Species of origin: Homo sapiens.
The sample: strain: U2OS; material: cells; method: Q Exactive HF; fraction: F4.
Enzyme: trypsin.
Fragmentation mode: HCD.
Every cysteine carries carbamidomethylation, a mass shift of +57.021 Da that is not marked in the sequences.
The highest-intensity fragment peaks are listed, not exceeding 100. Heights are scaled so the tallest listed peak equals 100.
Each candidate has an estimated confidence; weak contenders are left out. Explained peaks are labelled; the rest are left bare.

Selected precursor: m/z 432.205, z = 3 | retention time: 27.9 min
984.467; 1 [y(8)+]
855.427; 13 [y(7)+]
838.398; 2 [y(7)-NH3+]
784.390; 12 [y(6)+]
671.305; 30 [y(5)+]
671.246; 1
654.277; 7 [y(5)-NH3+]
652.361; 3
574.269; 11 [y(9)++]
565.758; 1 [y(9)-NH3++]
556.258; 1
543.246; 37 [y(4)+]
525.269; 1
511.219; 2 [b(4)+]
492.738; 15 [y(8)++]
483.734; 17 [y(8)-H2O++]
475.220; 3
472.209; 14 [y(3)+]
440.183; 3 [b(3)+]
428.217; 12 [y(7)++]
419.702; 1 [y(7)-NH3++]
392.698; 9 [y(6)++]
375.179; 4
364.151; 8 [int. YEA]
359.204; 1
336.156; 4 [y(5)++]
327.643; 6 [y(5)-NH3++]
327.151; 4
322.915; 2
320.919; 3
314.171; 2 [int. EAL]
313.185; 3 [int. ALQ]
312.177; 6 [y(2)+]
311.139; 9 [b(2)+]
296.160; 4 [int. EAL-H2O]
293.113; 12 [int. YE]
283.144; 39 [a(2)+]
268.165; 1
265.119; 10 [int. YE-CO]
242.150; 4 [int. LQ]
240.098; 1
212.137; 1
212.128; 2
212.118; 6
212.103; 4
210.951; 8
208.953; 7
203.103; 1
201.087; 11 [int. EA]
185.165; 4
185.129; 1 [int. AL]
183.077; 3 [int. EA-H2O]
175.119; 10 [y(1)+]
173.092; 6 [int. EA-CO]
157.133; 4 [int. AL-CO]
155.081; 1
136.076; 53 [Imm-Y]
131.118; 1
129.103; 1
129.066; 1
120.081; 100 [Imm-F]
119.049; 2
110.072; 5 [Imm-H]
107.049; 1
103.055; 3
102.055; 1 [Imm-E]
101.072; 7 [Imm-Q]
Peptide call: FYEALQACHR
Chance of being right: 0.99
Formula: C57H83N17O16S
Monoisotopic mass: 1293.5924 Da
Bonds covered: 9 of 9
From protein: Zinc finger protein with KRAB and SCAN domains 2 (ZKSCAN2, Q63HK3)
Location: 517-526
Taxon: Homo sapiens
Precursor neutral mass: 1293.593 Da